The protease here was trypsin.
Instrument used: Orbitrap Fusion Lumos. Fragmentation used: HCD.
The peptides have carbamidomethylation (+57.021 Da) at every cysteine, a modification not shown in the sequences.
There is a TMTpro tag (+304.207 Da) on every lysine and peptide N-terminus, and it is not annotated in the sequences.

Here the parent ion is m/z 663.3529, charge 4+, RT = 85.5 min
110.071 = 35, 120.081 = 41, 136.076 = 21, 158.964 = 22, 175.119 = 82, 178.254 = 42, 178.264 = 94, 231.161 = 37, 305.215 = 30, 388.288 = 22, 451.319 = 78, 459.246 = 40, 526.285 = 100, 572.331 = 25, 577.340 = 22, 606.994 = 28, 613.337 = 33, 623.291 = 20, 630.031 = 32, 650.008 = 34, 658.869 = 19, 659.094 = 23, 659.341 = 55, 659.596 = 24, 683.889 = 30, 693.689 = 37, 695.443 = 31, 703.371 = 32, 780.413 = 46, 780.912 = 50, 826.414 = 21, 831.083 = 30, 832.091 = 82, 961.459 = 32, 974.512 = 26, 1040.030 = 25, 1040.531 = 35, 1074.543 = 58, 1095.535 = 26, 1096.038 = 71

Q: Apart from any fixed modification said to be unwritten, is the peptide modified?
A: No.

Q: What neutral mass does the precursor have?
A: 2649.382 Da, i.e. (m/z − 1.00728) × 4.

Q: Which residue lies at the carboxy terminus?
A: R, that is, arginine.

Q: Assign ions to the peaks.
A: 175.119 = y1, 459.246 = y3, 572.331 = y4, 703.371 = y5, 961.459 = y7, 1074.543 = y8, 1095.535 = y17^2, 231.161 = b1^2, 526.285 = b10^3, 606.994 = b12^3, 974.512 = b13^2, 650.008 = b13^3, 1040.030 = b14^2, 693.689 = b14^3, 780.413 = b16^3, 577.340 = b7-17^2, 658.869 = b8-17^2, 659.094 = precursor-17^4, 110.071 = imm. H, 120.081 = imm. F, 136.076 = imm. Y, 305.215 = cleaved tag, 659.341 = precursor-17^4 iso1, 659.596 = precursor-17^4 iso2, 1040.531 = b14^2 iso1

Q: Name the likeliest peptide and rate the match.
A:
  RPVLDREYQDIEEMIFHR - 99%